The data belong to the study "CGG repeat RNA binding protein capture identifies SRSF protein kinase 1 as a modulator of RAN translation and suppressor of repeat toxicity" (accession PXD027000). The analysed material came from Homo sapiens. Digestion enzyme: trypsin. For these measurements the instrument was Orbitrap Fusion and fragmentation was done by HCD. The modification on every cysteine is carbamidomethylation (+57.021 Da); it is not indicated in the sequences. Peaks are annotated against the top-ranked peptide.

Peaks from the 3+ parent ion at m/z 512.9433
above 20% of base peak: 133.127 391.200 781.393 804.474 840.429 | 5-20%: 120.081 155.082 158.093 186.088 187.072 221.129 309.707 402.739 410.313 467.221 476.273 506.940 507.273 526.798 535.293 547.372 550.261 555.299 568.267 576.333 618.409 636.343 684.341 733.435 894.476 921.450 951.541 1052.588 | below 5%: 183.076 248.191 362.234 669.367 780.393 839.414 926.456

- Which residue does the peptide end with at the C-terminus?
  Lysine, symbol K.

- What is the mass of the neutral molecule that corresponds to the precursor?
  1535.808 Da. Working: subtract the proton mass 1.00728 from the m/z, then multiply by 3.

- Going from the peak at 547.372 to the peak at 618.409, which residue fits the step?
  The two peaks differ by 71.037; this matches alanine (A), residue mass 71.037.

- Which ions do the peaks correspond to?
  248.191: y2 +PK(+4.03), 410.313: y3 +R(+6.02), 547.372: y4 +H, 618.409: y5 +A, 309.707: y5 2+, 733.435: y6 +D, 804.474: y7 +A, 402.739: y7 2+, 951.541: y8 +F, 476.273: y8 2+, 1052.588: y9 +T, 526.798: y9 2+, 576.333: y10 2+ +V, 669.367: y12 2+ +GE, 133.127: y1-H2O, 183.076: b2-NH3, 467.221: b5-H2O, 568.267: b6-H2O, 506.940: precursor-H2O 3+, 507.273: precursor-NH3 3+, 120.081: imm. F

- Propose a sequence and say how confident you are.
  QAGEVTFADAHR(+6.02)PK(+4.03), 99%

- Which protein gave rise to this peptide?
  Serine/arginine-rich splicing factor 5 (SRSF5, Q13243), residues 130 to 143.

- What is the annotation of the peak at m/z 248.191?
  mz=248.191; ion=y2; description=the last 2 residues (PK), charge 1+